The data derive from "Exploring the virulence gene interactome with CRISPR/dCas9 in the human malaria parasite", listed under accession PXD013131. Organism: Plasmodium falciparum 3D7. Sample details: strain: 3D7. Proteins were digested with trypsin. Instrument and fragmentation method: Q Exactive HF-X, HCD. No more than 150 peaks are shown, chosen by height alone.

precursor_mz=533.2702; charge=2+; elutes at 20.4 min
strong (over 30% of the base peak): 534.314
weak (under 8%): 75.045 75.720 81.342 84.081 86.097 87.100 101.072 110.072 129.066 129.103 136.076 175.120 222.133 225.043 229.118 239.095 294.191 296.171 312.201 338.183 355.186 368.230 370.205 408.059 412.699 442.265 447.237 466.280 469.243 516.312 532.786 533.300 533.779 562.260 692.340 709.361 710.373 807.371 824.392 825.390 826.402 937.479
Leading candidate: GAIDNEKYR
Estimated confidence: high
Mods: none | Elemental formula: C45H72N14O16 | Error: +0.7 ppm | Share of listed intensity explained: 14% | Cleavages seen: 6 of 8 | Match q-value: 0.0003 | Protein's organism: Plasmodium falciparum | Observed mass: 1064.526 Da | Stretches of unproven order: G1-A2, N5-E6
Identified fragments: y1 (175.12); y2 (338.18); y3 (466.28); y5 (709.36); y5++ (355.19); y6 (824.39); y6++ (412.70); y7 (937.48); y7++ (469.24); b2 (129.07); y5-NH3 (692.34); y6-NH3 (807.37); a2 (101.07); internal-ID (229.12); K-NH3 immonium (84.08); L/I immonium (86.10); Y immonium (136.08); L/I immonium isotope (87.10); y6 isotope (825.39)